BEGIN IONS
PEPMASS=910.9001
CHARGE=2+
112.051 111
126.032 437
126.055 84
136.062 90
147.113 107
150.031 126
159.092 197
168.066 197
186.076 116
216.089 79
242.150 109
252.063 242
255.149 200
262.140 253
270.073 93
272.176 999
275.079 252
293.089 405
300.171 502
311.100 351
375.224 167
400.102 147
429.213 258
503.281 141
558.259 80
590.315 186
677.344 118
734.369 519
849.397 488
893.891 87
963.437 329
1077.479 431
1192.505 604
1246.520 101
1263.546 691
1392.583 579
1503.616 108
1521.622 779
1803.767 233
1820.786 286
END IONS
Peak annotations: 147.11 = y1+, 262.14 = y2+, 375.22 = y3+, 503.28 = y5+, 590.32 = y6+, 677.34 = y7+, 734.37 = y8+, 849.40 = y9+, 963.44 = y10+, 1077.48 = y11+, 1192.51 = y12+, 1263.55 = y13+, 1392.58 = y14+, 1521.62 = y15+, 300.17 = b2+, 429.21 = b3+, 558.26 = b4+, 1246.52 = y13-NH3+, 1503.62 = y15-H2O+, 272.18 = a2+, 1820.79 = prec+, 242.15 = internal GAL, 159.09 = immonium W
Proposed peptides:
#1 WLEEADNNN[Deamidated]GSSGALDK: 98%
Elemental formula: C75H113N21O32
Mass error: -0.2 ppm
Backbone bonds with an ion: 14 of 16
Measured neutral mass: 1819.786 Da

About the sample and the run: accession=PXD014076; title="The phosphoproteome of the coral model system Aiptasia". Organism of origin: Exaiptasia diaphana. Phosphoproteomics of the sea anemone Aiptasia comparing aposymbiotic (symbiont-free) and symbiotic anemones. The proteins had been digested by trypsin. Fragment m/z values are singly charged equivalents where a charge could be assigned, and as recorded otherwise.